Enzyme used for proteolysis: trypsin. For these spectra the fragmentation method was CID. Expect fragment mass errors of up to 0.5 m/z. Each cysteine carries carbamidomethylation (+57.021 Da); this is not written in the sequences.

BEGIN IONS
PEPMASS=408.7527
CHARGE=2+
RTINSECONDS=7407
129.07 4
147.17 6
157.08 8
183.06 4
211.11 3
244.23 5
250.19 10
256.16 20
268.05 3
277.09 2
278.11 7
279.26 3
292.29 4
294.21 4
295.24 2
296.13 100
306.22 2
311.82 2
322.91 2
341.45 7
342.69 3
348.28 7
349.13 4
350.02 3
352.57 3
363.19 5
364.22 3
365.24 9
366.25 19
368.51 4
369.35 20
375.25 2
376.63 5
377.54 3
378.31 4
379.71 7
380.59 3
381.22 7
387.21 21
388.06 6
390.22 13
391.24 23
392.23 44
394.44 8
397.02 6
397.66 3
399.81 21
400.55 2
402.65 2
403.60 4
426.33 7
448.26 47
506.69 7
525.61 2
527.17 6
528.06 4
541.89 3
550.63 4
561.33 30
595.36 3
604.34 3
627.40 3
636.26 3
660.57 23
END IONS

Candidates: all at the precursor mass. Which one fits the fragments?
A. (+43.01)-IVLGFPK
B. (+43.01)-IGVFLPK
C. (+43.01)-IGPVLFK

A = (+43.01)-IVLGFPK. Number of matched b and y ions: 10 for A, 4 for B and 5 for C.

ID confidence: probable
Identified fragments:
- y1, 147.17
- b1, 157.08
- y2, 244.23
- b2, 256.16
- b3, 369.35
- y3, 391.24
- parent-H2O 2+, 399.81
- b4, 426.33
- y4, 448.26
- y5, 561.33
- y6, 660.57